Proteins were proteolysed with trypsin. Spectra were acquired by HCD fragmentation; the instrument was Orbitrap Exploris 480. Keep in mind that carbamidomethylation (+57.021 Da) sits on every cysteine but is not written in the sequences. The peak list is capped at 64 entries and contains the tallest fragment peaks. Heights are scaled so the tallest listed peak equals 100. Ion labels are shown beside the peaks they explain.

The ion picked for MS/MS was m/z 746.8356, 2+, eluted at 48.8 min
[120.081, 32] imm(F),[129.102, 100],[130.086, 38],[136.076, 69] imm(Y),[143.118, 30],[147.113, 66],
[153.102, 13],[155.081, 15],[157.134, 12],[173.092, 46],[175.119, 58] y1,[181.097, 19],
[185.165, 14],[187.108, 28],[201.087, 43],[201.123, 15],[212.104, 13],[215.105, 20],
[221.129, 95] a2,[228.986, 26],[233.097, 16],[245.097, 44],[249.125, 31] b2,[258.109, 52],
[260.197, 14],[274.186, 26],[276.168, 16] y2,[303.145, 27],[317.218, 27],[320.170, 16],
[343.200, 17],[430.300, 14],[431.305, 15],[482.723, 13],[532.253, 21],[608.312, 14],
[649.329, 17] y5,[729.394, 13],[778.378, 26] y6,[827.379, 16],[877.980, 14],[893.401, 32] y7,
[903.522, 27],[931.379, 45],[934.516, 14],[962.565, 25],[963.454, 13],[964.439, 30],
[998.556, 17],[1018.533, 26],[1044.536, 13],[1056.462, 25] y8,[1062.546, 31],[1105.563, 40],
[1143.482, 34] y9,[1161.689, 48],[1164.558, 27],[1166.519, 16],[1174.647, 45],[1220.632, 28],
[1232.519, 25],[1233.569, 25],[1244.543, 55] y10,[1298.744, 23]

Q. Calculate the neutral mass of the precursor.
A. The m/z less the proton mass (1.00728), all multiplied by 2, is 1491.657 Da.

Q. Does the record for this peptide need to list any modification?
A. None to report.

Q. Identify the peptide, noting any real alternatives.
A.
1. TFTSYDEMIETR | 0.99

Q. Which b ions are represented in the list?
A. b2.

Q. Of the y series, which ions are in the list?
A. y1, y2, y5, y6, y7, y8, y9 and y10.

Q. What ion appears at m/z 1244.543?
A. The ion y10 gives the peak at m/z 1244.543; it corresponds to the last 10 residues (TSYDEMIETR), charge 1+.